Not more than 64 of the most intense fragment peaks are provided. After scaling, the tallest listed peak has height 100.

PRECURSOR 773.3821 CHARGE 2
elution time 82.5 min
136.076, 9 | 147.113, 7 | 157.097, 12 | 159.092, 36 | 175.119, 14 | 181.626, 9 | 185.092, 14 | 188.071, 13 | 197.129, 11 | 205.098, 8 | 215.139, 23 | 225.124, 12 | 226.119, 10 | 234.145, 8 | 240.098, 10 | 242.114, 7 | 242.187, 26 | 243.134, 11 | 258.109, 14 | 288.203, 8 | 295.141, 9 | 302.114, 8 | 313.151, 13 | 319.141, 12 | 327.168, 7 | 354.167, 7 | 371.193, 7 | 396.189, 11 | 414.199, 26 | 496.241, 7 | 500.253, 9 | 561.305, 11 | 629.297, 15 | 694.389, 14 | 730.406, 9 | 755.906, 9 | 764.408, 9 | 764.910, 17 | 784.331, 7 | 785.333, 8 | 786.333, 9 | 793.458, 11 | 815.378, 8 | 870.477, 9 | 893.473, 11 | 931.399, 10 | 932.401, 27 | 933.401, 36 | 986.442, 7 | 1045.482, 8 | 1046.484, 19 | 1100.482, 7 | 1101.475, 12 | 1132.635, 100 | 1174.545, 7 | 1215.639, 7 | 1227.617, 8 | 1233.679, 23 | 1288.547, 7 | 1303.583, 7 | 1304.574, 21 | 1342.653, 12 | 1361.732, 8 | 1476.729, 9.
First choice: LKPGTMIEWGNNW
Probability: 75%
Explained peaks: 159.092 immonium W, 242.187 b2, 1304.574 y11, 319.141 y2, 870.477 b8, 205.098 y1, 1227.617 b11, 302.114 y2-NH3

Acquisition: Biological source: Cricetulus griseus. The sample: strain: CHO-K1GS (non-antibody producing); material: cell pellet; medium: CD FortiCHO with 4 mM L-glutamine; treatment: cycloheximide before harvest; dose: 100 µg/ml for 5 min; time: 96 h (exponential phase). Proteins were subjected to digestion with trypsin. Fragmentation by HCD; spectra measured on Orbitrap Eclipse.